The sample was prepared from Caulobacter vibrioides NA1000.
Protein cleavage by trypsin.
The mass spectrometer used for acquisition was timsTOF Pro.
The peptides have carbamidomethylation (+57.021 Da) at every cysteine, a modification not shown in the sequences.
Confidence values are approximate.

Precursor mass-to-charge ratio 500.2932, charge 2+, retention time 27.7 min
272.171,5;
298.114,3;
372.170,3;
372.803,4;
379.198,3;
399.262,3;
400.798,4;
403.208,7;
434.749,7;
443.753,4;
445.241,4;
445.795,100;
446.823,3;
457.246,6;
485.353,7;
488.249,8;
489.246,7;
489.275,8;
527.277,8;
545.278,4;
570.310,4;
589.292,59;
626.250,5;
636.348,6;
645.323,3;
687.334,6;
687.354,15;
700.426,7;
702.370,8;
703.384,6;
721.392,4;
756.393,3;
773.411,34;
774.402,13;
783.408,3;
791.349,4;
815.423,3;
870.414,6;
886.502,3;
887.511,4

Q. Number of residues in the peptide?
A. Peptide length = 9 residues.

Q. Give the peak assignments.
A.
488.249,y4
589.292,y5
702.370,y6
773.411,y7
886.502,y8
443.753,y8²⁺
756.393,y7-NH3
434.749,y8-H2O²⁺
399.262,LALT internal
887.511,y8+i

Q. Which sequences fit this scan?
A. LLALTSPER
Assignment confidence: 99%

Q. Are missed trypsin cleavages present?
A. Count: 0.

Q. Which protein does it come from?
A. Exopolyphosphatase GppA (CCNA_01686, A0A0H3C8J7), residues 289 to 297.